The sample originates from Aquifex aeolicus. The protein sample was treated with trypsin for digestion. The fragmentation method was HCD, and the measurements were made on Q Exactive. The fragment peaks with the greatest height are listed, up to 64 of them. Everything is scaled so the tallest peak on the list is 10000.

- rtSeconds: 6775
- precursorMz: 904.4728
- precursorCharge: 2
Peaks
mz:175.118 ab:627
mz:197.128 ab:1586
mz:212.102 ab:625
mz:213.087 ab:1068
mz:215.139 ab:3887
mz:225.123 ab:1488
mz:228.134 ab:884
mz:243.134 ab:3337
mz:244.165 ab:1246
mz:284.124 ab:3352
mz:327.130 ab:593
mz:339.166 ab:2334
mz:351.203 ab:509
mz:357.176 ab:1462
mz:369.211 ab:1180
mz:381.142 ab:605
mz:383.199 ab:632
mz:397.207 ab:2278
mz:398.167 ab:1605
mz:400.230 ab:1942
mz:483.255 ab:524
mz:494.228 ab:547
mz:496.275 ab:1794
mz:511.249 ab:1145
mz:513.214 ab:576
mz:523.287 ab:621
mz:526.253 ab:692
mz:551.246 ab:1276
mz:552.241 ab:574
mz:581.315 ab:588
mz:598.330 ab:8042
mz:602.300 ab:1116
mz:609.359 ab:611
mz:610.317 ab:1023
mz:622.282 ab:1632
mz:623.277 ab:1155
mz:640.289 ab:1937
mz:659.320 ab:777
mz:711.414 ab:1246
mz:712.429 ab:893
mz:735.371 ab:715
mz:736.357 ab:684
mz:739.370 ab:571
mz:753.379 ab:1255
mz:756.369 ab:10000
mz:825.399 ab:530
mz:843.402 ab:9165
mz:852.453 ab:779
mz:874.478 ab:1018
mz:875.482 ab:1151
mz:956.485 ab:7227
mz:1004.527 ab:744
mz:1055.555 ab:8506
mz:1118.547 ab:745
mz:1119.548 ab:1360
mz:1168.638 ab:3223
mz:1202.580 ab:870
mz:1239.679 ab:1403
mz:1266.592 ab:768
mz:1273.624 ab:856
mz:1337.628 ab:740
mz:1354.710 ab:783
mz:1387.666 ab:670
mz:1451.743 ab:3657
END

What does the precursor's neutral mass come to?
It comes to 1806.931 Da, via (m/z − 1.00728) × 2.

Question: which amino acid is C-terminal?
Lysine, i.e. K.

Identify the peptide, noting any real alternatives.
{"EINPDAIVISPGPC[Carbamidomethyl]TPK": "very likely"}

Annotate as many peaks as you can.
m/z 212.102: internal NP
m/z 213.087: internal PD
m/z 215.139: a2
m/z 225.123: b2-H2O
m/z 228.134: internal IN
m/z 243.134: b2
m/z 244.165: y2
m/z 284.124: internal PDA
m/z 327.130: internal NPD
m/z 339.166: b3-H2O
m/z 357.176: b3
m/z 397.207: internal PDAI
m/z 398.167: internal NPDA
m/z 496.275: internal PDAIV
m/z 513.214: internal PGPC[Carbamidomethyl]T
m/z 551.246: b5-H2O
m/z 602.300: y5
m/z 609.359: internal PDAIVI
m/z 622.282: b6-H2O
m/z 640.289: b6
m/z 659.320: y6
m/z 735.371: b7-H2O
m/z 736.357: b7-NH3
m/z 753.379: b7
m/z 756.369: y7
m/z 825.399: y8-H2O
m/z 843.402: y8
m/z 852.453: b8
m/z 956.485: y9
m/z 1055.555: y10
m/z 1168.638: y11
m/z 1239.679: y12
m/z 1354.710: y13
m/z 1451.743: y14

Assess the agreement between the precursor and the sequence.
Compared with the calculated m/z (904.4666), the error amounts to +6.9 ppm.

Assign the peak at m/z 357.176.
The peak at m/z 357.176 is b3: the first 3 residues (EIN), charge 1+.